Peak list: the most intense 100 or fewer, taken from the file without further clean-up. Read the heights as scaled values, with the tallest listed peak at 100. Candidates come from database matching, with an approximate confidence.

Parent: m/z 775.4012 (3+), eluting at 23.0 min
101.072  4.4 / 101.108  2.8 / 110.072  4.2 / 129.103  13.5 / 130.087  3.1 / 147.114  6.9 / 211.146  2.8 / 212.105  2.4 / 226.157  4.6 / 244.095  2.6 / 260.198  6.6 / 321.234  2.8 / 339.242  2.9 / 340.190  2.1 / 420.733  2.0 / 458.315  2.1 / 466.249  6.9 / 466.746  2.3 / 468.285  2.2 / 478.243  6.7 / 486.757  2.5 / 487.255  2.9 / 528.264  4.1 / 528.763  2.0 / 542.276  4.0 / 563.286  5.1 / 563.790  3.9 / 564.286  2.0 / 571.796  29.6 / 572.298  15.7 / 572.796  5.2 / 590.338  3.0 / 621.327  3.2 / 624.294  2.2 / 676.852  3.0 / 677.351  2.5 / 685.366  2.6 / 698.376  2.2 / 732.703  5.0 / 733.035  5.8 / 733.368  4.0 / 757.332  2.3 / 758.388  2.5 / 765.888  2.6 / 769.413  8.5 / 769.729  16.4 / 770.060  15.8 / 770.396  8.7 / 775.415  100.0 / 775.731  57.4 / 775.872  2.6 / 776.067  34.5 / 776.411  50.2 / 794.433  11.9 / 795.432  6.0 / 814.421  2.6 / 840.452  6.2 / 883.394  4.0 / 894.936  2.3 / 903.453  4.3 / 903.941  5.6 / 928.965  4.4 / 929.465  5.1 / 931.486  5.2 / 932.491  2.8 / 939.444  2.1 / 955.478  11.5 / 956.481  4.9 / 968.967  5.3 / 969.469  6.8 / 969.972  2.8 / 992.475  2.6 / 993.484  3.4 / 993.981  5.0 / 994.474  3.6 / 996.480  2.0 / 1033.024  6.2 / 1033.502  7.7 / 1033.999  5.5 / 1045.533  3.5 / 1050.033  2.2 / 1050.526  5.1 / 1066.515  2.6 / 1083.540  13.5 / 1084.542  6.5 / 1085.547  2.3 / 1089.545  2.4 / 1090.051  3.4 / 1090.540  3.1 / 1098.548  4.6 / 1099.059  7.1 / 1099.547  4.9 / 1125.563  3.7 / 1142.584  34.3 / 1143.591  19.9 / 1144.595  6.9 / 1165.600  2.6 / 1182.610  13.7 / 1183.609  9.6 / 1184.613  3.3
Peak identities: 101.072: imm(Q) | 101.108: a1 | 110.072: imm(H) | 129.103: y1-H2O | 130.087: y1-NH3 | 147.114: y1 | 211.146: int(PL) | 212.105: int(PN) | 226.157: b2 | 244.095: int(DQ) | 260.198: y2 | 321.234: b3-H2O | 339.242: b3 | 340.190: int(PLE) | 420.733: b8(2+) | 466.249: y8(2+) | 466.746: y8(2+) 13C | 468.285: b4 | 478.243: b9(2+) | 542.276: b10(2+) | 563.286: y10-NH3(2+) | 563.790: y10-NH3(2+) 13C | 564.286: y10-NH3(2+) 13C2 | 571.796: y10(2+) | 572.298: y10(2+) 13C | 572.796: y10(2+) 13C2 | 590.338: y5 | 621.327: y11(2+) | 624.294: int(PNHGFA) | 676.852: y12-NH3(2+) | 677.351: y12-NH3(2+) 13C | 685.366: y12(2+) | 698.376: b6 | 732.703: y20(3+) | 733.035: y20(3+) 13C | 733.368: y20(3+) 13C2 | 765.888: b14(2+) | 769.413: b7 | 769.729: precursor-NH3(3+) | 770.060: precursor-NH3(3+) 13C | 770.396: precursor-NH3(3+) 13C2 | 794.433: y7 | 795.432: y7 13C | 840.452: b8 | 894.936: b17-NH3(2+) | 903.453: b17(2+) | 928.965: y17(2+) | 929.465: y17(2+) 13C | 931.486: y8 | 932.491: y8 13C | 955.478: b9 | 956.481: b9 13C | 968.967: b18(2+) | 969.469: b18(2+) 13C | 969.972: b18(2+) 13C2 | 993.484: y18(2+) | 993.981: y18(2+) 13C | 994.474: y18(2+) 13C2 | 1045.533: y9 | 1050.033: y19(2+) | 1050.526: y19(2+) 13C | 1066.515: b10-NH3 | 1083.540: b10 | 1084.542: b10 13C | 1085.547: b10 13C2 | 1089.545: b20(2+) | 1090.051: b20(2+) 13C | 1098.548: y20(2+) | 1099.059: y20(2+) 13C | 1125.563: y10-NH3 | 1142.584: y10 | 1143.591: y10 13C | 1144.595: y10 13C2 | 1182.610: b11 | 1183.609: b11 13C | 1184.613: b11 13C2
Proposed peptide: KPLETEAADQVPNHGFAMQLK
Certainty: 0.99
Molecular formula: C102H162N28O32S
Theoretical neutral mass: 2323.1631 Da
Precursor error: +8.0 ppm
Matched intensity: 60%
Bond coverage: 18 of 20

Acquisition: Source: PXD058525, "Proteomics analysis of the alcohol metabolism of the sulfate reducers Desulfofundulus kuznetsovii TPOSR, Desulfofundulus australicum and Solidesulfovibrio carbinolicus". Label-free proteomics of sulfate-reducing bacteria grown on different alcohols as electron donors, with lactate as a non-alcohol control, to identify the alcohol dehydrogenases and aldehyde oxidoreductases used. Desulfofundulus kuznetsovii TPOSR was grown on methanol, ethanol, propanediols, butanol, pentanol and heptanol, with and without cobalt and vitamin B12. Desulfofundulus australicum and Solidesulfovibrio carbinolicus were grown on methanol, ethanol and lactate, in biological triplicates. Sample details: material: cells; genotype: wild type; treatment: electron donor: ethanol; dose: 20 mM; medium: sulfate basal medium with cobalt and vitamin B12; time: mid-exponential phase. Peptides were produced with trypsin as the protease. MS2 spectra: HCD, acquired on Orbitrap Exploris 480.